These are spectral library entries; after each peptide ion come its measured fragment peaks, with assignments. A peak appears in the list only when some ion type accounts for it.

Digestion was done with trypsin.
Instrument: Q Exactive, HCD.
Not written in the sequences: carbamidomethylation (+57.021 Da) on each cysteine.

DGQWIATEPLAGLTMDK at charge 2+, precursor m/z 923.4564
mass=301.115 | h=1000 | assignment=b3 / mass=945.509 | h=888 | assignment=y9 / mass=487.193 | h=514 | assignment=b4 / mass=664.336 | h=442 | assignment=y6 / mass=1246.633 | h=438 | assignment=y12
mass=494.227 | h=437 | assignment=y4 / mass=735.376 | h=434 | assignment=y7 / mass=459.199 | h=199 | assignment=a4 / mass=1175.597 | h=190 | assignment=y11 / mass=262.140 | h=174 | assignment=y2
mass=282.182 | h=171 | assignment=internal-PLA / mass=927.498 | h=170 | assignment=y9-H2O / mass=283.104 | h=167 | assignment=b3-H2O / mass=183.149 | h=158 | assignment=internal-PL-CO / mass=393.181 | h=157 | assignment=y3
mass=607.312 | h=151 | assignment=y5 / mass=1359.705 | h=151 | assignment=y13 / mass=211.145 | h=136 | assignment=internal-PL / mass=185.129 | h=120 | assignment=internal-IA / mass=300.173 | h=97 | assignment=internal-WI
mass=452.287 | h=78 | assignment=internal-PLAGL / mass=339.203 | h=77 | assignment=internal-PLAG / mass=186.088 | h=69 | assignment=internal-GQ / mass=470.166 | h=69 | assignment=b4-NH3 / mass=600.278 | h=63 | assignment=b5
mass=1228.620 | h=63 | assignment=y12-H2O / mass=553.333 | h=61 | assignment=internal-PLAGLT / mass=1056.533 | h=54 | assignment=y10-H2O / mass=348.124 | h=47 | assignment=internal-TMD
Probability correct: 99%

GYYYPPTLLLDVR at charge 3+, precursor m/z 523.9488
mass=274.188 | h=1000 | assignment=y2 / mass=193.097 | h=374 | assignment=a2 / mass=615.384 | h=193 | assignment=y5 / mass=502.301 | h=139 | assignment=y4 / mass=926.566 | h=117 | assignment=y8
mass=389.216 | h=115 | assignment=y3 / mass=278.150 | h=113 | assignment=internal-PPT-H2O / mass=728.469 | h=106 | assignment=y6 / mass=829.512 | h=83 | assignment=y7 / mass=299.139 | h=81 | assignment=internal-YY-CO
mass=221.093 | h=71 | assignment=b2 / mass=296.161 | h=68 | assignment=internal-PPT / mass=384.157 | h=66 | assignment=b3 / mass=257.161 | h=54 | assignment=y2-NH3 / mass=199.181 | h=51 | assignment=internal-LL-CO
mass=908.553 | h=51 | assignment=y8-H2O / mass=409.245 | h=43 | assignment=internal-PPTL / mass=1023.620 | h=38 | assignment=y9 / mass=512.312 | h=33 | assignment=y9²⁺ / mass=327.135 | h=32 | assignment=internal-YY
mass=233.128 | h=31 | assignment=internal-YP-CO / mass=312.193 | h=18 | assignment=internal-PTL / mass=181.097 | h=17 | assignment=internal-PT-H2O / mass=227.175 | h=15 | assignment=internal-LL / mass=522.331 | h=14 | assignment=internal-PPTLL
mass=342.201 | h=14 | assignment=internal-LLD / mass=261.122 | h=14 | assignment=internal-YP / mass=195.113 | h=14 | assignment=y3²⁺ / mass=197.129 | h=13 | assignment=internal-TL-H2O / mass=463.792 | h=13 | assignment=y8²⁺
mass=294.182 | h=13 | assignment=internal-PTL-H2O / mass=811.503 | h=12 | assignment=y7-H2O / mass=199.108 | h=12 | assignment=internal-PT / mass=485.268 | h=12 | assignment=y4-NH3 / mass=215.140 | h=12 | assignment=internal-TL
mass=1005.604 | h=11 | assignment=y9-H2O
Probability correct: 99%

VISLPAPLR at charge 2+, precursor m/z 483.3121
mass=553.346 | h=1000 | assignment=y5 / mass=753.463 | h=965 | assignment=y7 / mass=185.165 | h=540 | assignment=a2 / mass=282.182 | h=328 | assignment=b3-H2O / mass=368.230 | h=312 | assignment=y3-NH3
mass=213.160 | h=232 | assignment=b2 / mass=300.192 | h=144 | assignment=b3 / mass=385.257 | h=137 | assignment=y3 / mass=536.319 | h=113 | assignment=y5-NH3 / mass=211.144 | h=97 | assignment=internal-LP
mass=201.123 | h=90 | assignment=internal-IS / mass=666.431 | h=73 | assignment=y6 / mass=183.149 | h=61 | assignment=internal-LP-CO / mass=277.178 | h=53 | assignment=y5²⁺ / mass=456.293 | h=50 | assignment=y4
mass=866.549 | h=38 | assignment=y8 / mass=266.151 | h=32 | assignment=internal-PAP / mass=183.113 | h=31 | assignment=internal-IS-H2O / mass=439.268 | h=29 | assignment=y4-NH3 / mass=736.441 | h=29 | assignment=y7-NH3
mass=379.236 | h=24 | assignment=internal-LPAP / mass=735.448 | h=23 | assignment=y7-H2O / mass=271.177 | h=22 | assignment=y2-NH3
Probability correct: 99%